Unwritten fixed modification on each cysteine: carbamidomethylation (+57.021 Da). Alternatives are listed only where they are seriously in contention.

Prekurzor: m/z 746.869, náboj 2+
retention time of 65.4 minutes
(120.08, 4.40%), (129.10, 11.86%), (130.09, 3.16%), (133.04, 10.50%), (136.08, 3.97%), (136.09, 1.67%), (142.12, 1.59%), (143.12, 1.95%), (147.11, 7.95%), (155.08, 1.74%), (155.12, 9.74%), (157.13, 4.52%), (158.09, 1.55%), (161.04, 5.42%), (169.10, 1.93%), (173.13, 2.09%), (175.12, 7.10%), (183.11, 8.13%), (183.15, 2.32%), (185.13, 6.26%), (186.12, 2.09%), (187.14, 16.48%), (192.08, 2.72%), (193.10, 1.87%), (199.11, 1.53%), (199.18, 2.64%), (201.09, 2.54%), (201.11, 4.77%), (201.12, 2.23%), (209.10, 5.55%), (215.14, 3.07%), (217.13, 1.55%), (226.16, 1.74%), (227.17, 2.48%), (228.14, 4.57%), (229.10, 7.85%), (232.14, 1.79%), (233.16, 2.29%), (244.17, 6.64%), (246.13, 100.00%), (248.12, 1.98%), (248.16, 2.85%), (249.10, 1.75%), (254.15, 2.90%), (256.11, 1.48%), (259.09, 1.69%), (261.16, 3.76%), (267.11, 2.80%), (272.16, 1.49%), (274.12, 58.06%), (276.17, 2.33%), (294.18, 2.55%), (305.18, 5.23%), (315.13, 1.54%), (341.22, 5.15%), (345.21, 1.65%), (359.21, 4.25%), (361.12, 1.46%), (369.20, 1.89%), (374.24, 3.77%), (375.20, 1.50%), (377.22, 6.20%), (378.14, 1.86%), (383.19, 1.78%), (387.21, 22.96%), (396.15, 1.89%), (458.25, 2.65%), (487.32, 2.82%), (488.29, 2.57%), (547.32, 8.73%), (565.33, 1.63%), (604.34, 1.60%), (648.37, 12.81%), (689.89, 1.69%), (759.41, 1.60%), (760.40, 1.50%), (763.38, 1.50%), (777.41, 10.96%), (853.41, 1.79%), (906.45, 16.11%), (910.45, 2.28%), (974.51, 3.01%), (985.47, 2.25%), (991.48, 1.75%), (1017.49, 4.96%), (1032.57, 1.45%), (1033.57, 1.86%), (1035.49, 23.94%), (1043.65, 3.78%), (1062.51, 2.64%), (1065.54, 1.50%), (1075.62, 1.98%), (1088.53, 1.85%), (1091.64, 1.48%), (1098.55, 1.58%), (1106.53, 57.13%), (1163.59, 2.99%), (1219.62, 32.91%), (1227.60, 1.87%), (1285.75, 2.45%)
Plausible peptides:
- CLIAEEETGLTTR - confident
Mods: only the fixed ones
Molecular formula: C61H105N17O24S
Calculated mass: 1491.7239 Da
Bond coverage: 10 of 12
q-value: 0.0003
Neutral mass: 1491.723 Da
Residues whose order the peaks leave open: C1-L2, G9-L10
Labelled peaks:
- a1, 133.04
- int(IA-28), 157.13
- y1-17, 158.09
- y1, 175.12
- int(IA), 185.13
- int(LT-28), 187.14
- int(LI-28), 199.18
- int(AE), 201.09
- int(LT), 215.14
- int(LI), 227.17
- a2, 246.13
- int(TGL-18), 254.15
- b2-18, 256.11
- int(EE), 259.09
- int(TGL), 272.16
- b2, 274.12
- y2, 276.17
- a3, 359.21
- b3-18, 369.20
- y3, 377.22
- b3, 387.21
- b4, 458.25
- y5, 547.32
- y6, 648.37
- y7-17, 760.40
- y7, 777.41
- y8, 906.45
- y9-18, 1017.49
- y9, 1035.49
- y10-18, 1088.53
- y10, 1106.53
- y11, 1219.62

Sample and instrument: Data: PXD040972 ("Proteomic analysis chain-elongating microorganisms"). Digestion enzyme: trypsin. Instrument and fragmentation method: Q Exactive, HCD.